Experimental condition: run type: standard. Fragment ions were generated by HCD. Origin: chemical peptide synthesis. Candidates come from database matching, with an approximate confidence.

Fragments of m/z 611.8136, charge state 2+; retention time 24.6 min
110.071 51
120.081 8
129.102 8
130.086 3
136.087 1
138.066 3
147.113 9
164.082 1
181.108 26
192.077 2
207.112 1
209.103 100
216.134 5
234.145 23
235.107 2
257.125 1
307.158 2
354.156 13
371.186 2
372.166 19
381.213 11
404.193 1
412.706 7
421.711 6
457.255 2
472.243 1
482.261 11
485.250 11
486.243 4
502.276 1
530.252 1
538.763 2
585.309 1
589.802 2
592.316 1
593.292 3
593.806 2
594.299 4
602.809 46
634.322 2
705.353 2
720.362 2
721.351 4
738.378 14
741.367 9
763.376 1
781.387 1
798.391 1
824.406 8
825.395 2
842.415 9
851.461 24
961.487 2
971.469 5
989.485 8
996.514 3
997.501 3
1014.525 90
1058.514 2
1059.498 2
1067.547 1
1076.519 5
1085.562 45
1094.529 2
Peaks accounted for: 147.113 -> y1, 234.145 -> y2, 381.213 -> y3, 482.261 -> y4, 738.378 -> y6, 851.461 -> y7, 1014.525 -> y8, 1085.562 -> y9, 209.103 -> b2, 372.166 -> b3, 485.250 -> b4, 307.158 -> b5(2+), 741.367 -> b6, 371.186 -> b6(2+), 842.415 -> b7, 421.711 -> b7(2+), 989.485 -> b8, 1076.519 -> b9, 538.763 -> b9(2+), 129.102 -> y1-H2O, 130.086 -> y1-NH3, 216.134 -> y2-H2O, 593.292 -> y5-NH3, 720.362 -> y6-H2O, 721.351 -> y6-NH3, 996.514 -> y8-H2O, 997.501 -> y8-NH3, 1067.547 -> y9-H2O, 354.156 -> b3-H2O, 824.406 -> b7-H2O, 825.395 -> b7-NH3, 412.706 -> b7-H2O(2+), 971.469 -> b8-H2O, 486.243 -> b8-H2O(2+), 1058.514 -> b9-H2O, 530.252 -> b9-NH3(2+), 181.108 -> a2, 457.255 -> a4, 961.487 -> a8, 602.809 -> precursor-H2O(2+), 207.112 -> AY-CO internal, 235.107 -> AY internal, 257.125 -> QQ internal, 110.071 -> imm H, 120.081 -> imm F
Peptide call: HAYLQQTFSK, very strong, 99%
Precursor mass error: -1.3 ppm
Matched intensity: 95%
Bond coverage: 9 of 9
Measured neutral mass: 1221.613 Da
Stretches of unproven order: none